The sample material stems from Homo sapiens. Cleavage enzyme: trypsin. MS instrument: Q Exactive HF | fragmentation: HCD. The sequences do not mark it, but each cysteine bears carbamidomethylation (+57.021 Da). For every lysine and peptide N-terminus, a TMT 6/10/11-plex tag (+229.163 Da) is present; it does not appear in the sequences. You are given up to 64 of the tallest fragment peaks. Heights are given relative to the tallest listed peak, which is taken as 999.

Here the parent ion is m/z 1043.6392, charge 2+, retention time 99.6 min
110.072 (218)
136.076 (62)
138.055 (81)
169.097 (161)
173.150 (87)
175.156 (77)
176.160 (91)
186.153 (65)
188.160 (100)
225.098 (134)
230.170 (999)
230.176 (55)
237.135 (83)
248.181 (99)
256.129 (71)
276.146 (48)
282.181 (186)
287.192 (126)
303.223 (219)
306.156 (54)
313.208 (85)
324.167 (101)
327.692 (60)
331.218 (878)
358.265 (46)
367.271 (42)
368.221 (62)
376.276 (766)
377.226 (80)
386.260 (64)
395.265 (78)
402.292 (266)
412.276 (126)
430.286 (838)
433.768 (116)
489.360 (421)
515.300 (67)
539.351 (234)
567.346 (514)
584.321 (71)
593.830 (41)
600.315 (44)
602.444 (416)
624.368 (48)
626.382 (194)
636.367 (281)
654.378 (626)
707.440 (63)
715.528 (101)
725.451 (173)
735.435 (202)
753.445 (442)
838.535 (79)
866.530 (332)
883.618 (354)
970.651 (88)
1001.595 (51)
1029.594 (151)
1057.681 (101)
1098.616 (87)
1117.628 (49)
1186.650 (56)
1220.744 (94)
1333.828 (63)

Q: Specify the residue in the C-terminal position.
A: Residue: lysine (K).

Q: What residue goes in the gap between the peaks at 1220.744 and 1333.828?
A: Gap of 113.084 observed, consistent with residue mass 113.084 for leucine or isoleucine (L/I).

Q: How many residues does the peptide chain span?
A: Residue count: 15.

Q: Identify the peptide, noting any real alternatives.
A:
  TVHSVLYSSPAILLK (secure, 99%)

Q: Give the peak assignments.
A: [(230.170, "tag ion"), (331.218, "b1"), (430.286, "b2"), (376.276, "y1"), (654.378, "b4"), (567.346, "b3"), (753.445, "b5"), (489.360, "y2"), (602.444, "y3"), (883.618, "y6"), (866.530, "b6"), (636.367, "b4-H2O"), (402.292, "a2"), (539.351, "a3"), (303.223, "a1"), (110.072, "H immonium"), (735.435, "b5-H2O"), (626.382, "a4"), (282.181, "int PAI"), (725.451, "a5"), (169.097, "int PA"), (1029.594, "b7"), (225.098, "int HS"), (412.276, "b2-H2O"), (1057.681, "y8"), (715.528, "y4"), (324.167, "int VHS"), (1220.744, "y9"), (970.651, "y7"), (1098.616, "b8-H2O"), (237.135, "int VH"), (838.535, "a6"), (395.265, "int PAIL"), (256.129, "int SPA"), (515.300, "b7^2"), (1333.828, "y10"), (136.076, "Y immonium"), (306.156, "int VHS-H2O"), (1001.595, "a7"), (358.265, "y1-H2O")]